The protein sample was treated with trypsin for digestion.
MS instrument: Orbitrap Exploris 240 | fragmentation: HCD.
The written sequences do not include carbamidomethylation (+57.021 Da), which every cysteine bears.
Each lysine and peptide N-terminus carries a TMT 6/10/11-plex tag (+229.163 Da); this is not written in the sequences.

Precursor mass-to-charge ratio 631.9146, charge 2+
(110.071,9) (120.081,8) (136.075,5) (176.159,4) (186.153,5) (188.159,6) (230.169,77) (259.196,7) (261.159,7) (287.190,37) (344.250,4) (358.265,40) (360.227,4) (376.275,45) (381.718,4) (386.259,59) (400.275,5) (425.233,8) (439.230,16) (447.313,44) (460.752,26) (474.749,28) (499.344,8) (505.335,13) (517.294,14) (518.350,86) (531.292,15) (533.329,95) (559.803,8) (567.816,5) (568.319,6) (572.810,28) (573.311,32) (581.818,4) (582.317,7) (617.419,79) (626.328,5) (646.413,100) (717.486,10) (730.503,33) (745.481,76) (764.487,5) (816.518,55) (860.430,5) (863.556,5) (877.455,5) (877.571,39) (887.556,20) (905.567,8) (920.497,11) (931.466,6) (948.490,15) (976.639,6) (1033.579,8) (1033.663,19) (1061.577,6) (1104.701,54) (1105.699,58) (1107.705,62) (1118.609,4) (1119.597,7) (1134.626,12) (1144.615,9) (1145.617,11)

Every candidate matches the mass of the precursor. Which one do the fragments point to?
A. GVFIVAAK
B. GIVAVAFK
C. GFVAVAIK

A = GVFIVAAK.

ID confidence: confident
Interpreted peaks: 646.413 b4, 533.329 b3, 518.350 y3, 617.419 y4, 230.169 tag ion, 745.481 b5, 386.259 b2, 816.518 b6, 376.275 y1, 447.313 y2, 358.265 a2, 877.571 y6, 287.190 b1, 730.503 y5, 887.556 b7, 505.335 a3, 717.486 a5, 120.081 Imm-F, 259.196 a1, 261.159 int. FI, 976.639 y7, 360.227 int. VFI